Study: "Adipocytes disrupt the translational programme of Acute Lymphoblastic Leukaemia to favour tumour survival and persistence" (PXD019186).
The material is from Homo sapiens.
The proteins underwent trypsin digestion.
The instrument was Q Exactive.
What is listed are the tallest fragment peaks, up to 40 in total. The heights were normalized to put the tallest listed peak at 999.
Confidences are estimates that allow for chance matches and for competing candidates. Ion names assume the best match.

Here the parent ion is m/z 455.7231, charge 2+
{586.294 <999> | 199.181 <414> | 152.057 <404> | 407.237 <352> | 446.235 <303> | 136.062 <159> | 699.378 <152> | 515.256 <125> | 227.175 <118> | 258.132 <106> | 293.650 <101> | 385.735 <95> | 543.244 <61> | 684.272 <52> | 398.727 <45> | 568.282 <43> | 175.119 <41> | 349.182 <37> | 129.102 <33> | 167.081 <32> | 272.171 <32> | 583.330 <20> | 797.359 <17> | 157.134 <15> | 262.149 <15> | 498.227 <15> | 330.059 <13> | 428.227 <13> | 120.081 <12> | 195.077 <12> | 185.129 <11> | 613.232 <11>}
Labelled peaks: 175.119 y1, 262.149 y2, 349.182 y3, 446.235 y4, 613.232 y5, 684.272 y6, 797.359 y7, 227.175 b2, 428.227 y4-H2O, 515.256 y5-H3PO4, 258.132 y5-H3PO4 2+, 586.294 y6-H3PO4, 293.650 y6-H3PO4 2+, 699.378 y7-H3PO4, 199.181 a2, 157.134 int LA-CO, 185.129 int LA
Peptide call: LLAS(ph)PSSR [high]
Error: -0.5 ppm; Bonds covered: 7 of 7; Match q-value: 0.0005; Source protein: Condensin complex subunit 2 (NCAPH, Q15003); Protein positions: 84-91; Residues whose order the peaks leave open: none